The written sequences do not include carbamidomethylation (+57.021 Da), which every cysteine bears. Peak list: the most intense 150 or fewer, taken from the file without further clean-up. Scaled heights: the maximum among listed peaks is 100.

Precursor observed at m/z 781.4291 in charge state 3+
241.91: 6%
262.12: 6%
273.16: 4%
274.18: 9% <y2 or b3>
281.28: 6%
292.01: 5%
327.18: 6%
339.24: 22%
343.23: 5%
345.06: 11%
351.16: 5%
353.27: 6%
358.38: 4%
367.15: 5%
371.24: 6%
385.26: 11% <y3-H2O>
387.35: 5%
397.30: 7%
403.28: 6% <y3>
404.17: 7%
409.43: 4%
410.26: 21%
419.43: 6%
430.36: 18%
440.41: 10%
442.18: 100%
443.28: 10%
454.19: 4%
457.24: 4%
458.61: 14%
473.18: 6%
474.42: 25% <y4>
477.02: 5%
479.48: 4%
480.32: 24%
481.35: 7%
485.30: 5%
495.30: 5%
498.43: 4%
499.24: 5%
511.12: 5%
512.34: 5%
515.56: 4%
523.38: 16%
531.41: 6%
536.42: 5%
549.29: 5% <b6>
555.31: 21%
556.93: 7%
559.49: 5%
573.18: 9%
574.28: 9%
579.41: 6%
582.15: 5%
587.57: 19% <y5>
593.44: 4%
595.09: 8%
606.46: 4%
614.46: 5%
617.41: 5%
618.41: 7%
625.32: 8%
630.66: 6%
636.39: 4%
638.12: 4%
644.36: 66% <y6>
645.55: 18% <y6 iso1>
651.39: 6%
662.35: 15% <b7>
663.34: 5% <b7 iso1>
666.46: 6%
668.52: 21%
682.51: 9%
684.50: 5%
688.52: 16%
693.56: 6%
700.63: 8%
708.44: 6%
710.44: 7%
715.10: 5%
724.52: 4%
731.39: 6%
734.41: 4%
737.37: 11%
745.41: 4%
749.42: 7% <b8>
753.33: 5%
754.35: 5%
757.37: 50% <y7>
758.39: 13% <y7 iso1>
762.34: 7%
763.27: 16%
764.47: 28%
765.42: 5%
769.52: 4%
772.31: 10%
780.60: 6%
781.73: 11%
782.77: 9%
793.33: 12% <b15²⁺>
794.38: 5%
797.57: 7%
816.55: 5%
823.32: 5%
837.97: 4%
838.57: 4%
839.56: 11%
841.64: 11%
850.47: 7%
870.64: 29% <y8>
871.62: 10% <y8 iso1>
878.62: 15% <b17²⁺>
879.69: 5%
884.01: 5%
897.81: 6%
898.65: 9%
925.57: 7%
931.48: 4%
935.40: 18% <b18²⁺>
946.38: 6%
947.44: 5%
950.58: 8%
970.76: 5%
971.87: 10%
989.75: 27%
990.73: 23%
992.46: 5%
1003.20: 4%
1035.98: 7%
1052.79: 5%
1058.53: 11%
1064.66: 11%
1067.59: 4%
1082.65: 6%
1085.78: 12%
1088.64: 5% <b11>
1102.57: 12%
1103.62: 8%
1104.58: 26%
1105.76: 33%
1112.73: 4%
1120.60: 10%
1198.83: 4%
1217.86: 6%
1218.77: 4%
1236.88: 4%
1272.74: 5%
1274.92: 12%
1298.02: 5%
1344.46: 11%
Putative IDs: {"AAMSGMLSPELKQQIIGLAEVR": "almost certain, 99%"}
Matched intensity: 23%
Cleavages seen: 10 of 21
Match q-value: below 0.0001
Precursor neutral mass: 2341.265 Da

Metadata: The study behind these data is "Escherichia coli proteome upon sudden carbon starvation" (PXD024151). The sample originates from Escherichia coli. Conditions of this sample: material: cells. The protease here was trypsin. How were the spectra acquired? On LTQ Orbitrap Elite, using CID. Fragment tolerance: 0.5 m/z.